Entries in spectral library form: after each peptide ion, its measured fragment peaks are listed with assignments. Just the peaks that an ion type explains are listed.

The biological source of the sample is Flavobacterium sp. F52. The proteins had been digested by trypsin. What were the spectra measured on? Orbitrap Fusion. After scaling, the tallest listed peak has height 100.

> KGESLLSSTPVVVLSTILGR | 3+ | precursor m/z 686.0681
[232.142,7] (y2) | [345.224,12] (y3) | [380.244,6] (y7²⁺) | [443.735,5] (b9-NH3²⁺) | [458.307,8] (y4) | [491.759,23] (b10-H2O²⁺) | [500.768,14] (b10²⁺) | [550.299,12] (b11²⁺) |
[550.803,14] (b11²⁺ iso1) | [559.357,29] (y5) | [577.365,20] (y11²⁺) | [599.836,60] (b12²⁺) | [628.374,8] (b6) | [640.363,5] (b13-H2O²⁺) | [646.386,100] (y6) | [649.369,47] (b13²⁺) |
[680.072,4] (prec-H2O³⁺) | [705.910,6] (b14²⁺) | [706.415,10] (y14-NH3²⁺) | [740.428,4] (b15-H2O²⁺) | [759.468,63] (y7) | [784.413,5] (b8-H2O) | [790.942,4] (b16-H2O²⁺) | [858.536,28] (y8) |
[903.475,27] (b9) | [957.605,16] (y9) | [1099.593,16] (b11) | [1198.667,10] (b12)
Estimated confidence: 99%